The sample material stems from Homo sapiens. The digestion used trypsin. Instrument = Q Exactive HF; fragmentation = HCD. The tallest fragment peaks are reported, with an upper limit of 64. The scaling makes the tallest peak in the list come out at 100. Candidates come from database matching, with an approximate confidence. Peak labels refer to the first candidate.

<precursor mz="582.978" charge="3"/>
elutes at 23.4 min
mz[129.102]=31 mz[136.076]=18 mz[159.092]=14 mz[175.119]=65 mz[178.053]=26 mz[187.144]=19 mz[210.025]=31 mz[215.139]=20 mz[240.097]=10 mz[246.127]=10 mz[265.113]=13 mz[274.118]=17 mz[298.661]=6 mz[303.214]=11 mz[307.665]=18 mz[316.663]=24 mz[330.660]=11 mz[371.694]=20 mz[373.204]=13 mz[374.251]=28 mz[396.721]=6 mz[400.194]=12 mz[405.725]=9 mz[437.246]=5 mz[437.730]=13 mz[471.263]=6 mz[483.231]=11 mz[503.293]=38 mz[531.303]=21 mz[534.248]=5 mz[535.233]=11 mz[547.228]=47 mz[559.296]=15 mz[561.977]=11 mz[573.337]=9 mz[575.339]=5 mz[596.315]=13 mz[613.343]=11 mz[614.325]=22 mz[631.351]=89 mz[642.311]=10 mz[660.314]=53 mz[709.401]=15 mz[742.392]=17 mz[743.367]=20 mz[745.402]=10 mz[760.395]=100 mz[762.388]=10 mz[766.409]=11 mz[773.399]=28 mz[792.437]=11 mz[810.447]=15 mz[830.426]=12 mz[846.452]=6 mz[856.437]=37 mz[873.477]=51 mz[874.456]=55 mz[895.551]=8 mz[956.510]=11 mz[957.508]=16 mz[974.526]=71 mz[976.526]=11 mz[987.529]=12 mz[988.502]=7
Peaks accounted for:
- y_1, 175.119
- y_2, 303.214
- y_3, 374.251
- y_4, 503.293
- y_5, 631.351
- y_6, 760.395
- y_7, 873.477
- y_7^2+, 437.246
- y_8, 974.526
- b_3, 400.194
- b_4, 547.228
- b_4^2+, 274.118
- b_5, 660.314
- b_5^2+, 330.660
- b_6, 773.399
- b_7^2+, 437.730
- b_8, 987.529
- y_5-H2O, 613.343
- y_5-NH3, 614.325
- y_5-NH3^2+, 307.665
- y_6-NH3, 743.367
- y_6-H2O^2+, 371.694
- y_8-H2O, 956.510
- y_8-NH3, 957.508
- b_4-CH4SO, 483.231
- b_4-H2O^2+, 265.113
- b_5-CH4SO, 596.315
- b_6-CH4SO, 709.401
- b_7-CH4SO, 810.447
- b_7-H2O, 856.437
- a_6, 745.402
- int. LT-CO, 187.144
- int. LT, 215.139
Best hit: ERNM(ox)LLTLEQEAKR
Confidence in the match: 0.99
Modifications: oxidation on M4 | Formula: C72H127N23O25S | Calculated monoisotopic mass: 1745.9094 Da | Backbone bonds with an ion: 11 of 13 | Protein's organism: Homo sapiens | Order taken from the database: E1-N3